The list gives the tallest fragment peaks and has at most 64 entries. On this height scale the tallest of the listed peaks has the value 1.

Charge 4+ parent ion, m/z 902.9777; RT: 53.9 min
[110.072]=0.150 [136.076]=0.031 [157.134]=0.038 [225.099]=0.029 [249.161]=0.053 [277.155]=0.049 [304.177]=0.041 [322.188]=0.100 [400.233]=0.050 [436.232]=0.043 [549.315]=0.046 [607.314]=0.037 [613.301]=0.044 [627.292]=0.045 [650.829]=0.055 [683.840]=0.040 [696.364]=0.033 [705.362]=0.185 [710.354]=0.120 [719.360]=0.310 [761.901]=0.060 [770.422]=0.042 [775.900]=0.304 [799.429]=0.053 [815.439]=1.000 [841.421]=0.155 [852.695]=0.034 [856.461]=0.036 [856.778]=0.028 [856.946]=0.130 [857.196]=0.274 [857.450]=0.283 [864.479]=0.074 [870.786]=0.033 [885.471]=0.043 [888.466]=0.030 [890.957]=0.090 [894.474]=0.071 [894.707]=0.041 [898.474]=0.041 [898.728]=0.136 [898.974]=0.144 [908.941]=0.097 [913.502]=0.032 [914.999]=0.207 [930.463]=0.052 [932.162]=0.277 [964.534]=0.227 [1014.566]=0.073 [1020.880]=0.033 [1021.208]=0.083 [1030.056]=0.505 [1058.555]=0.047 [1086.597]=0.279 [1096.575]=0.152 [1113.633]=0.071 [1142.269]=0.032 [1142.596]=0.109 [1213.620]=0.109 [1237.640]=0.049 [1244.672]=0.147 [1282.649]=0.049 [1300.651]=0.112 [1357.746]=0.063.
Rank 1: AIHNIFRMTESHLMVTSQSLRLIDPQTQVSR [probable]
Mods: none
Elemental formula: C155H258N48O47S2
Calculated mass: 3607.8715 Da
Precursor mass error: +2.8 ppm
Bond coverage: 13 of 30
Source protein: DCC-interacting protein 13-beta (APPL2, Q8NEU8)
Position in protein: 525-555
Species: Homo sapiens
Neutral mass: 3607.882 Da
Fragment annotation: 110.072 = imm. H | 157.134 = a(2) | 225.099 = int SH | 304.177 = b(3)-H2O | 322.188 = b(3) | 436.232 = b(4) | 549.315 = b(5) | 607.314 = b(10)++ | 650.829 = b(11)++ | 710.354 = b(12)-H2O++ | 719.360 = b(12)++ | 770.422 = y(20)+++ | 775.900 = b(13)++ | 799.429 = y(21)+++ | 815.439 = y(7) | 841.421 = b(14)++ | 856.946 = y(29)++++ | 857.196 = y(29)++++ M+1 | 857.450 = y(29)++++ M+2 | 864.479 = y(15)++ | 890.957 = b(15)++ | 898.474 = precursor-H2O++++ | 898.728 = precursor-NH3++++ | 898.974 = precursor-NH3++++ M+1 | 914.999 = y(16)++ | 930.463 = y(8) | 932.162 = b(24)+++ | 964.534 = y(17)++ | 1030.056 = y(18)++ | 1058.555 = y(27)+++ | 1086.597 = y(19)++ | 1096.575 = y(28)+++ | 1142.269 = y(29)+++ | 1142.596 = y(29)+++ M+1 | 1213.620 = b(10) | 1282.649 = b(11)-H2O | 1300.651 = b(11)

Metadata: The sample derives from Homo sapiens. Digestion of the proteins employed trypsin. Fragmentation mode: HCD.